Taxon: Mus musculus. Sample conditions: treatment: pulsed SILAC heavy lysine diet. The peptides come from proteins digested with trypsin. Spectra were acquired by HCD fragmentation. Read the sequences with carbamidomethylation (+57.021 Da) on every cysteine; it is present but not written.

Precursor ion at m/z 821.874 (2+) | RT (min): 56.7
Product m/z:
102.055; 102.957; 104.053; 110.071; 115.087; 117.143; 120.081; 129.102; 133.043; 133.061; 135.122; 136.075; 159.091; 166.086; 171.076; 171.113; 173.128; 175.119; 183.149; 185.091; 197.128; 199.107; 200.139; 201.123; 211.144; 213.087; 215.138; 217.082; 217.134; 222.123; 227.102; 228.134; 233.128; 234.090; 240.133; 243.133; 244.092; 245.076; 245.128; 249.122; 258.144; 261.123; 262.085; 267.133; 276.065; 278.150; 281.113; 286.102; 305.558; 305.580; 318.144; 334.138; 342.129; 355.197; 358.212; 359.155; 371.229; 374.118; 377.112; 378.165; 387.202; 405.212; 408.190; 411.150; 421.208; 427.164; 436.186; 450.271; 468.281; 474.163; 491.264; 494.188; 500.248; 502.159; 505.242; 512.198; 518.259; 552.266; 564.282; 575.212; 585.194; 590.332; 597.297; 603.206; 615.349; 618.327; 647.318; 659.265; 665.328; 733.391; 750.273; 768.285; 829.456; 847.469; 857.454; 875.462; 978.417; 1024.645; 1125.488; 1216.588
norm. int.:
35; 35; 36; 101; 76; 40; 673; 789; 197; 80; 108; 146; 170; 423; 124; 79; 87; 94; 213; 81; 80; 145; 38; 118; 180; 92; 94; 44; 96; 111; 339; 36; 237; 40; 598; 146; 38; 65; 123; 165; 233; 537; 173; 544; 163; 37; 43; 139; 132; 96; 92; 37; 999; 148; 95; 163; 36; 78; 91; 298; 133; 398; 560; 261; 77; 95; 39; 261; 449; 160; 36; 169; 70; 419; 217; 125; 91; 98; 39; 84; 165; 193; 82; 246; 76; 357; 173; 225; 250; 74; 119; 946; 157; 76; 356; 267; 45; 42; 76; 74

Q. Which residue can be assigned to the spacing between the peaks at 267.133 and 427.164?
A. The residue mass of cysteine (C) with carbamidomethylation is 160.031, which matches the gap of 160.031.

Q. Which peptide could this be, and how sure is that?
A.
  EKPYFPIPEDCTF	very strong

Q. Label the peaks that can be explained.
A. a1 102.055; F immonium 120.081; C(cam) immonium 133.043; Y immonium 136.075; y1 166.086; b2-H2O 240.133; y2-H2O 249.122; b2 258.144; y2 267.133; PED internal 342.129; b3 355.197; FPI internal 358.212; DCT internal 377.112; PYF internal 408.190; y3 427.164; b4-H2O 500.248; PEDC internal 502.159; PYFP internal 505.242; b4 518.259; PIPED internal 552.266; PEDCT internal 603.206; PYFPI internal 618.327; b5-H2O 647.318; b5 665.328; y6-H2O 750.273; y6 768.285; a7 847.469; b7-H2O 857.454; b7 875.462; y8 978.417; y9 1125.488; b10 1216.588

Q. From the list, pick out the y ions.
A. y1, y2, y3, y6, y8 and y9.